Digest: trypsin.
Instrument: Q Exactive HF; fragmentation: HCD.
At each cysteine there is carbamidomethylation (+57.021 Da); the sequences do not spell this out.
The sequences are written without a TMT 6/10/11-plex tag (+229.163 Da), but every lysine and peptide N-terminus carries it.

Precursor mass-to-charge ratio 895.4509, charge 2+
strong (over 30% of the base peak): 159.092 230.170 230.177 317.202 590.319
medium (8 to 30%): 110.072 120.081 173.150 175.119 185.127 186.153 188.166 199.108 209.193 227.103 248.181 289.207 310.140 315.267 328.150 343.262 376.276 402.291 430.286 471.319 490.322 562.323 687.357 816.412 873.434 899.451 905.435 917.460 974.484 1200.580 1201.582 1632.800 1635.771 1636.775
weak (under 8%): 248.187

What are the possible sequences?
SLCPETWPTWAGR
How sure: 0.99
Also possible: none close

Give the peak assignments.
  175.119 y1
  873.434 y7
  974.484 y8
  317.202 b1
  430.286 b2
  590.319 b3
  816.412 b5
  917.460 b6
  899.451 b6-H2O
  289.207 a1
  402.291 a2
  562.323 a3
  199.108 internal PT
  227.103 internal PE
  310.140 internal PET-H2O
  328.150 internal PET
  159.092 Imm-W
  230.170 cleaved tag

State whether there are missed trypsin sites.
Missed sites: 0.